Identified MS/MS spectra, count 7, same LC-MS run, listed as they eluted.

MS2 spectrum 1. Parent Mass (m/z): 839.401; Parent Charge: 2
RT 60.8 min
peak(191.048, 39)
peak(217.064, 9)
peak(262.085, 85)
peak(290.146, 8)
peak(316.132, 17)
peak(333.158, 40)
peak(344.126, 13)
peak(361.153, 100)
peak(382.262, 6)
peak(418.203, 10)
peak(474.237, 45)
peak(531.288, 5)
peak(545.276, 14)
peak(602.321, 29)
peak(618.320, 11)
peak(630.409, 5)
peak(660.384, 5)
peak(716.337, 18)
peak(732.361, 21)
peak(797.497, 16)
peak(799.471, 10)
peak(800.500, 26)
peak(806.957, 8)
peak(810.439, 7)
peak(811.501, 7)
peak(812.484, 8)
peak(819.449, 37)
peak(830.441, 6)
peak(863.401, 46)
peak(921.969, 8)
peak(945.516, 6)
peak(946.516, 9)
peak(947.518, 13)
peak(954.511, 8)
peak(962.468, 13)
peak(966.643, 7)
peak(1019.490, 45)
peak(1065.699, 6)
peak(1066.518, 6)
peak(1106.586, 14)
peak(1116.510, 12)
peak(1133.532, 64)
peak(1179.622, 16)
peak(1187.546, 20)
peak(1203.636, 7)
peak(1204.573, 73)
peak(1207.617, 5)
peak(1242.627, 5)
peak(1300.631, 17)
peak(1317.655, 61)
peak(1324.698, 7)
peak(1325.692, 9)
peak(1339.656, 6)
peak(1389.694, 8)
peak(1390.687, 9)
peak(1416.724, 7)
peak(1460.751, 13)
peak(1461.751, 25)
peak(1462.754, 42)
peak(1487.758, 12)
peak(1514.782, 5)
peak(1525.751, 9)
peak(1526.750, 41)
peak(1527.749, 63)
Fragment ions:
  191.048 b1
  262.085 b2
  290.146 y2
  333.158 a3
  361.153 b3
  418.203 y3
  474.237 b4
  531.288 y4
  545.276 b5
  618.320 y5
  716.337 b7
  732.361 y6
  863.401 y7
  962.468 y8
  1019.490 y9
  1116.510 y10-17
  1133.532 y10
  1187.546 y11-17
  1204.573 y11
  1300.631 y12-17
  1317.655 y12
  1416.724 y13
  1487.758 y14
Likeliest peptide: [Carbamyl]-M[Oxidation]AVLANGVMNSLQDR (confident)
Monoisotopic mass: 1676.7974 Da
Share of listed intensity explained: 58%
Protein's organism: Homo sapiens
Observed mass: 1676.787 Da

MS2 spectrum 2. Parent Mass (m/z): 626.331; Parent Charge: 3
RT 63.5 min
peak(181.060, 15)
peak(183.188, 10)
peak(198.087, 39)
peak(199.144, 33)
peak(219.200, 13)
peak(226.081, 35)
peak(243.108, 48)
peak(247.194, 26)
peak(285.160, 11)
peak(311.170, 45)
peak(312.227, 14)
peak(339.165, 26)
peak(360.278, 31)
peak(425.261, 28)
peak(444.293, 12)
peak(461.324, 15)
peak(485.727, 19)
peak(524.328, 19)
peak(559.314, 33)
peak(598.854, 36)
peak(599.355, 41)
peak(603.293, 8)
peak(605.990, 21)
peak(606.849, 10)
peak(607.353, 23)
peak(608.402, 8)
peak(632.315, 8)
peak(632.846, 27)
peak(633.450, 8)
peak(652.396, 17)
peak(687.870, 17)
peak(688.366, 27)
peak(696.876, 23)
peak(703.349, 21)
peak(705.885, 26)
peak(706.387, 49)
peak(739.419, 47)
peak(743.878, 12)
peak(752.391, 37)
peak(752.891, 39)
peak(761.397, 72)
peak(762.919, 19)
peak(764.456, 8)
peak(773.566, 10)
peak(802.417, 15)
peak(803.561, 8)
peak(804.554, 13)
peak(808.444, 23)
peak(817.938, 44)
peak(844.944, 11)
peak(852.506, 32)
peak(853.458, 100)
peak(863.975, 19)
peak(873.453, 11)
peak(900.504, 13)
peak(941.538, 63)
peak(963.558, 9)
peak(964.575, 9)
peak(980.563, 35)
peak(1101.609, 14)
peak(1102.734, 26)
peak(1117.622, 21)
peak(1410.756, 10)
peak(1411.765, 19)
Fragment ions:
  226.081 b2-17
  243.108 b2
  339.165 b3-17
  425.261 y3
  524.328 y4
  559.314 y9^2+
  632.846 y10^2+
  687.870 y11-18^2+
  688.366 y11-17^2+
  696.876 y11^2+
  739.419 y6
  752.391 y12-18^2+
  752.891 y12-17^2+
  761.397 y12^2+
  817.938 y13^2+
  844.944 y14-17^2+
  852.506 y7
  853.458 y14^2+
  980.563 y8
  1117.622 y9
Likeliest peptide: [Carbamyl]-QALEQFHQLSQVLHR (confident)
Monoisotopic mass: 1875.9704 Da
Share of listed intensity explained: 46%
Protein's organism: Homo sapiens
Observed mass: 1875.971 Da

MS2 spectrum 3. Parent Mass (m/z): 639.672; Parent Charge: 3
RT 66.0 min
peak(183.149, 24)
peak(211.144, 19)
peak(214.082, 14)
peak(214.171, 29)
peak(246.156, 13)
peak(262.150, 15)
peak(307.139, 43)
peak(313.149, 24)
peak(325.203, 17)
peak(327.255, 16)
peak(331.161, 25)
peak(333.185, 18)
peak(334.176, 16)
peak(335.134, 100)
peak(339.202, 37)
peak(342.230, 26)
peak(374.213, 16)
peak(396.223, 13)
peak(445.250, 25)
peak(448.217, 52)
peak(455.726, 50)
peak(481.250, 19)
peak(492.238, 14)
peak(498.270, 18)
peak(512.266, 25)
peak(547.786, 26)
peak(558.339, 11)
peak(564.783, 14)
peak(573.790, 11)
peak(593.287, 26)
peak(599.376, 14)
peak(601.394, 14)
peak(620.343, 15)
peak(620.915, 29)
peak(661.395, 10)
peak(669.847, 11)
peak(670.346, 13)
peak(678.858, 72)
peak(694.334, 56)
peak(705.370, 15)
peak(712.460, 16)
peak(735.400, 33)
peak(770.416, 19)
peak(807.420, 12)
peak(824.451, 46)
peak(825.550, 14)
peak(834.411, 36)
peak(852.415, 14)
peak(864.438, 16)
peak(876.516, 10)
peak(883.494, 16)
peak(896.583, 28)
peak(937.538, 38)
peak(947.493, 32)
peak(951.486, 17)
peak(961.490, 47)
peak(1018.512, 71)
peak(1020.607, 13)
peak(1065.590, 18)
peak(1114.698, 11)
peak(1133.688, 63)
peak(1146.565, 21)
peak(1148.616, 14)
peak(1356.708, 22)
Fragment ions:
  183.149 IP-28 internal
  211.144 IP internal
  262.150 y2
  307.139 a3
  334.176 GYI internal
  335.134 b3
  339.202 PLQ internal
  396.223 PLQG internal
  448.217 b4
  481.250 y9^2+
  492.238 y4
  564.783 y11-18^2+
  573.790 y11^2+
  593.287 y5
  669.847 y13-18^2+
  670.346 y13-17^2+
  678.858 y13^2+
  694.334 y6
  735.400 y14^2+
  807.420 y7
  864.438 y8
  961.490 y9
  1018.512 y10
  1146.565 y11
  1356.708 y13
Likeliest peptide: [Carbamyl]-AGYIIPLQGPGLTTTESR (confident)
Monoisotopic mass: 1916.0003 Da
Share of listed intensity explained: 48%
Protein's organism: Homo sapiens
Observed mass: 1915.994 Da

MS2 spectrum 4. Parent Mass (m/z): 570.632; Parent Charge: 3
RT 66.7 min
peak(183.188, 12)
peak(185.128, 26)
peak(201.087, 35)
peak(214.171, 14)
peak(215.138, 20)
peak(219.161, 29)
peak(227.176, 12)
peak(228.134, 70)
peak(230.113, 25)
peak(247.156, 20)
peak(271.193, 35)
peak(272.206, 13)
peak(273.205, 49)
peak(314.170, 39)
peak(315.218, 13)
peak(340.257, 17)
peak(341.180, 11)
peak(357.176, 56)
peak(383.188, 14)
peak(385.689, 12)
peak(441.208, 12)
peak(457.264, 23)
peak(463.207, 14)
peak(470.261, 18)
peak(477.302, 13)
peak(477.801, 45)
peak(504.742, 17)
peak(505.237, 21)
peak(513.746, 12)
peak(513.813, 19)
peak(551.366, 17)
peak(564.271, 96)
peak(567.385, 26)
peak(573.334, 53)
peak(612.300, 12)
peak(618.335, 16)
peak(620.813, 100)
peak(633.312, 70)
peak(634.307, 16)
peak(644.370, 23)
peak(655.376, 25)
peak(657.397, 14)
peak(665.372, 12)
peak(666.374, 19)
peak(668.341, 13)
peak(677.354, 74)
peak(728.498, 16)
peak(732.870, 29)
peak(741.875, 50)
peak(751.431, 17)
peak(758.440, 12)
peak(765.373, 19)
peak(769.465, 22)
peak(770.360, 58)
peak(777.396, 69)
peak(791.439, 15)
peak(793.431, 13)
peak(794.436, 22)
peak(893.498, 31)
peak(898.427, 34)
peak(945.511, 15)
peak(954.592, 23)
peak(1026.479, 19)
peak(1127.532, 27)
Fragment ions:
  201.087 AE internal
  215.138 LT internal
  227.176 LL internal
  228.134 b2
  230.113 TQ internal
  314.170 AEL internal
  357.176 b3
  385.689 y6^2+
  441.208 y7-17^2+
  457.264 ELLT internal
  463.207 y3
  470.261 b4
  505.237 y8-17^2+
  513.746 y8^2+
  564.271 y9^2+
  612.300 y10-17^2+
  620.813 y10^2+
  633.312 y5
  666.374 b6-18
  677.354 y11^2+
  732.870 y12-18^2+
  741.875 y12^2+
  777.396 y13^2+
  794.436 b7-18
  898.427 y7
  1026.479 y8
  1127.532 y9
Likeliest peptide: [Carbamyl]-LAELLTQQHGLQC[Carbamidomethyl]R (confident)
Monoisotopic mass: 1708.8679 Da
Share of listed intensity explained: 55%
Protein's organism: Homo sapiens
Observed mass: 1708.874 Da

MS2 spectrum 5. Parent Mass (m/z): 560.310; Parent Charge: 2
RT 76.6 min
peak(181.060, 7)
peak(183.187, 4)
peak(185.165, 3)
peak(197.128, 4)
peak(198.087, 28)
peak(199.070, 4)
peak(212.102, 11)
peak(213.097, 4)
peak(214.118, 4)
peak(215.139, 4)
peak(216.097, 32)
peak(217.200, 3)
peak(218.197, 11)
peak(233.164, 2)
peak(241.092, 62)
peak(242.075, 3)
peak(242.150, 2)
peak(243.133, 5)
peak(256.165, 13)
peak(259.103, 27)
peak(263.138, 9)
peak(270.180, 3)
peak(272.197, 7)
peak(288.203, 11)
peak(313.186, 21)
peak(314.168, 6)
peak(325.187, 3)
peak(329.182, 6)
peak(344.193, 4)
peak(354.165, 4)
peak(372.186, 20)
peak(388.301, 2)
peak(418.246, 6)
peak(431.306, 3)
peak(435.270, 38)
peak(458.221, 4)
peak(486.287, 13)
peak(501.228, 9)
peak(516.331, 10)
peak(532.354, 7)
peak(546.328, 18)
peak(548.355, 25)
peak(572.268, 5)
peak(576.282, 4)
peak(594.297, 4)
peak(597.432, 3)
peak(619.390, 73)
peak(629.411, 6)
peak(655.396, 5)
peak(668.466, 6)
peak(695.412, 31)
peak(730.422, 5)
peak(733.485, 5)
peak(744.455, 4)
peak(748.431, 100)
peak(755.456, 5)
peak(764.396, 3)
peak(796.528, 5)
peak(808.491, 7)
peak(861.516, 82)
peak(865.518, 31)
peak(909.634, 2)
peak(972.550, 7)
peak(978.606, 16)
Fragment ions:
  215.139 LE-28 internal
  241.092 b2-18
  242.075 b2-17
  242.150 QL internal
  243.133 LE internal
  259.103 b2
  288.203 y2
  314.168 LEA internal
  344.193 a3
  372.186 b3
  418.246 y3-17
  435.270 y3
  486.287 y8-18^2+
  501.228 b4
  548.355 y4
  572.268 b5
  619.390 y5
  730.422 y6-18
  748.431 y6
  861.516 y7
  972.550 y8-17
Likeliest peptide: [Carbamyl]-SQLEAIFLR (confident)
Monoisotopic mass: 1118.6084 Da
Share of listed intensity explained: 58%
Protein's organism: Homo sapiens
Observed mass: 1118.605 Da

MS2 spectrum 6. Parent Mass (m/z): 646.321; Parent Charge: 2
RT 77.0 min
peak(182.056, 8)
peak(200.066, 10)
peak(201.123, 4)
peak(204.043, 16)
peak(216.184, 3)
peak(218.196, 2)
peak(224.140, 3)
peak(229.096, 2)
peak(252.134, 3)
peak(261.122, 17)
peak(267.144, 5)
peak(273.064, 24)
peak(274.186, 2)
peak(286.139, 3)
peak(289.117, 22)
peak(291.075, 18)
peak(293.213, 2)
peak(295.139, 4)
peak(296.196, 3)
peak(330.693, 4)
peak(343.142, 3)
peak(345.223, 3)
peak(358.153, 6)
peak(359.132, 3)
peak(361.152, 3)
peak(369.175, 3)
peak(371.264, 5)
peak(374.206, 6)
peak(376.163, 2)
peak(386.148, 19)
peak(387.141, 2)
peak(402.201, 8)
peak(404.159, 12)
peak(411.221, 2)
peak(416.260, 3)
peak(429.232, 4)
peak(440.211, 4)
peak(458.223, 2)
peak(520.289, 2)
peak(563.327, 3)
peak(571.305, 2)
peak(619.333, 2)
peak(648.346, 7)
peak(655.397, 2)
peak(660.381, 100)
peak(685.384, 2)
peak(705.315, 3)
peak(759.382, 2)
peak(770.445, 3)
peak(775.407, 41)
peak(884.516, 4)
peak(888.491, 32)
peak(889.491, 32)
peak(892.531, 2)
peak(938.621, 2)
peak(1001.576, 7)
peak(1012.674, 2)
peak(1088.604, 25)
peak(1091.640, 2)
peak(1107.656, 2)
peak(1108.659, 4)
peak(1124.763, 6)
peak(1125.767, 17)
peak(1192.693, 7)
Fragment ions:
  201.123 SL internal
  204.043 b1
  273.064 b2-18
  274.186 y2
  291.075 b2
  330.693 y6^2+
  345.223 y3
  376.163 a3
  386.148 b3-18
  404.159 b3
  416.260 y4
  429.232 SLLD internal
  563.327 y5
  660.381 y6
  775.407 y7
  888.491 y8
  889.491 y8 isotope
  1001.576 y9
  1088.604 y10
Likeliest peptide: [Carbamyl]-C[Carbamidomethyl]SLLDPFAAVR (probable)
Monoisotopic mass: 1290.6391 Da
Share of listed intensity explained: 63%
Protein's organism: Homo sapiens
Observed mass: 1290.627 Da

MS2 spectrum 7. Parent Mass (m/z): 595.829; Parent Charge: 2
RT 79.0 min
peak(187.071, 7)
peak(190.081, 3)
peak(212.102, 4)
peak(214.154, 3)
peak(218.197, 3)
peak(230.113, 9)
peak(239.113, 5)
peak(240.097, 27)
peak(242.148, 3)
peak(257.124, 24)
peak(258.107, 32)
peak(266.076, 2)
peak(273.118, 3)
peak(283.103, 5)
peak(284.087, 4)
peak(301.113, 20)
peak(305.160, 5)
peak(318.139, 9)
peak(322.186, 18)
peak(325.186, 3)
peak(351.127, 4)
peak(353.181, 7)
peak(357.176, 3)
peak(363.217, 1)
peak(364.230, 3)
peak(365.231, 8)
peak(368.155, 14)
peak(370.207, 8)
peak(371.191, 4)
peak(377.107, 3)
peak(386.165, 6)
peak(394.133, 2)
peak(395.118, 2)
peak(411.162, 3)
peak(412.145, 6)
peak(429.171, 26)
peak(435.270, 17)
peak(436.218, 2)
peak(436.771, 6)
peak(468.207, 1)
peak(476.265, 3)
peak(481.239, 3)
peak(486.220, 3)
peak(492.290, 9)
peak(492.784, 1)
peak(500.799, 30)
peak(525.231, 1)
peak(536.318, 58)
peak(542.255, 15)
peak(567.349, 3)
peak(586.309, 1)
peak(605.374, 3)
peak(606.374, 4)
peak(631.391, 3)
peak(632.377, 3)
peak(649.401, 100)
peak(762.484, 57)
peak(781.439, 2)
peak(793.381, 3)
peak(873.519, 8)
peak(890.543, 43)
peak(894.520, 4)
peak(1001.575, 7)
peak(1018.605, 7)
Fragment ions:
  214.154 QI-28 internal
  242.148 QI internal
  257.124 QQ internal
  273.118 a2
  283.103 b2-18
  284.087 b2-17
  301.113 b2
  305.160 y2-17
  322.186 y2
  370.207 QQI internal
  411.162 b3-18
  412.145 b3-17
  429.171 b3
  435.270 y3
  436.771 y7-18^2+
  500.799 y8-18^2+
  525.231 b4-17
  536.318 y4
  542.255 b4
  631.391 y5-18
  632.377 y5-17
  649.401 y5
  762.484 y6
  873.519 y7-17
  890.543 y7
  1001.575 y8-17
  1018.605 y8
Likeliest peptide: [Carbamyl]-EQQILTLFR (confident)
Monoisotopic mass: 1189.6455 Da
Share of listed intensity explained: 70%
Protein's organism: Homo sapiens
Observed mass: 1189.643 Da

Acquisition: organism=Homo sapiens. Sample conditions: strain: BT-474; material: cultured breast cancer cells; extract: full proteome, hydrophilic strong anion exchange fractionation; fraction: 6. The protease used was trypsin. How were the ions fragmented? By HCD.